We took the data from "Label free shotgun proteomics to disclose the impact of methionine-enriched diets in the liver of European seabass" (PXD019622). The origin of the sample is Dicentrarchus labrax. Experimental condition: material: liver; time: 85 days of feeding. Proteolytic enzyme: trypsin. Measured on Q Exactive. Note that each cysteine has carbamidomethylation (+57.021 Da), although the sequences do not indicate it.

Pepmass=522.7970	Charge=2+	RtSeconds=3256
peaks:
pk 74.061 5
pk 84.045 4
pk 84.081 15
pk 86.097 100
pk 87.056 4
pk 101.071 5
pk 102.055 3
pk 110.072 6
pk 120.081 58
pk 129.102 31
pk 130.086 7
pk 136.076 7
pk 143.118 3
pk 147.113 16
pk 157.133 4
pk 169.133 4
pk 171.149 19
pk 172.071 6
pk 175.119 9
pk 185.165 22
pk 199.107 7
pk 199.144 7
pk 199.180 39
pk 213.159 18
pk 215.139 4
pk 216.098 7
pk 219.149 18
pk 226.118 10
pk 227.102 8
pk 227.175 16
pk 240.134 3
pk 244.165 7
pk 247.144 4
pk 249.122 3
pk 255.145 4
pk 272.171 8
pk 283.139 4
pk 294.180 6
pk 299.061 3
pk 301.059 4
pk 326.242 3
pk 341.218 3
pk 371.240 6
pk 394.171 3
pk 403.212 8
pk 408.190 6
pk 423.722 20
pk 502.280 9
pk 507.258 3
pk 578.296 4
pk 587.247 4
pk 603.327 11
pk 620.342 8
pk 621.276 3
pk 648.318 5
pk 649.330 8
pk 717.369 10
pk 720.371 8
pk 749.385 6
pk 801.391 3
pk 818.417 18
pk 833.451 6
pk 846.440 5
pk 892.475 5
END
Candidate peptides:
1) LLTNTVMPR, 99%
Modifications: none; Bonds covered: 7 of 8; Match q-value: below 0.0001; Order taken from the database: none
Matched peaks:
74.061 → T immonium
86.097 → L/I immonium
87.056 → N immonium
175.119 → y1+
199.180 → a2+
227.175 → b2+
255.145 → y2-NH3+
272.171 → y2+
403.212 → y3+
502.280 → y4+
603.327 → y5+
717.369 → y6+
801.391 → y7-NH3+
818.417 → y7+
Likely also present: VLLAAAVCTK, charge 2, m/z 523.31; its peaks: y1+ 147.113, b2+ 213.159, b3+ 326.242, y3+ 408.190, y4+ 507.258, y5+ 578.296, y6+ 649.330, y7+ 720.371, y8+ 833.451